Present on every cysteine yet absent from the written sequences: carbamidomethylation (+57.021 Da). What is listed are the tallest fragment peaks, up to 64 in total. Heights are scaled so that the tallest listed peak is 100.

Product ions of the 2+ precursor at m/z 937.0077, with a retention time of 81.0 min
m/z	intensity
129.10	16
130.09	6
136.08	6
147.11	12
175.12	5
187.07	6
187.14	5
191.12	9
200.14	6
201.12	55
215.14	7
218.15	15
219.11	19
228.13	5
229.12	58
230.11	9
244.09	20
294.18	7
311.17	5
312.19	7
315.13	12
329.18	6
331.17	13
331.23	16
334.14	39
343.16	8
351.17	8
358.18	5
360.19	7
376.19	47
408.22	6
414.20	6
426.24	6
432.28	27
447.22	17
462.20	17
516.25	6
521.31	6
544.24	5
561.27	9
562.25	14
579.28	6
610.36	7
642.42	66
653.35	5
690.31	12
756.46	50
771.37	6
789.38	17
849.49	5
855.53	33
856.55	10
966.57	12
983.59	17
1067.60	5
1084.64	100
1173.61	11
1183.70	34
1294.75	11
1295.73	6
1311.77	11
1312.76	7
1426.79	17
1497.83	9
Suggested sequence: DIFADQVTQVNPLTLAK 0.99
Mods: none | Elemental formula: C84H137N21O27 | Calculated mass: 1871.9993 Da | Error: +0.8 ppm | Explained intensity: 87% | Bond coverage: 14 of 16 | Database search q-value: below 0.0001 | Protein: Deoxynucleoside kinase domain-containing protein (DPMN_063211, A0A9D4CB94) | Organism: Dreissena polymorpha | Precursor neutral mass: 1872.001 Da | Residues the ladder does not order: D1-I2, P12-L13
Peak labels: 1084.64 (y(10)), 642.42 (y(6)), 229.12 (b(2)), 201.12 (a(2)), 756.46 (y(7)), 376.19 (b(3)), 334.14 (int FAD), 1183.70 (y(11)), 855.53 (y(8)), 432.28 (y(4)), 244.09 (int DQ), 219.11 (int FA), 983.59 (y(9)), 789.38 (b(7)), 1426.79 (y(13)), 447.22 (b(4)), 462.20 (int FADQ), 331.23 (y(3)), 129.10 (y(1)-18), 218.15 (y(2)), 562.25 (b(5)), 690.31 (b(6)), 315.13 (int ADQ), 147.11 (y(1)), 1294.75 (y(12)-17), 1311.77 (y(12)), 1497.83 (y(14)), 230.11 (int TQ), 191.12 (int FA-28), 343.16 (int DQV), 215.14 (int LT), 312.19 (int PLT), 294.18 (int PLT-18), 414.20 (int ADQV), 200.14 (y(2)-18), 329.18 (int QVT), 130.09 (y(1)-17), 426.24 (int NPLT), 187.07 (int AD), 771.37 (b(7)-18), 311.17 (int VNP), 544.24 (b(5)-18), 187.14 (int LT-28), 358.18 (b(3)-18), 228.13 (int QV), 1067.60 (y(10)-17)

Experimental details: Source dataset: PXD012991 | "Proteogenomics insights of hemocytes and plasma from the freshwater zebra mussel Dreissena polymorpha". Organism(s): Dreissena polymorpha. Digest: trypsin. The experiment used Q Exactive as its mass spectrometer.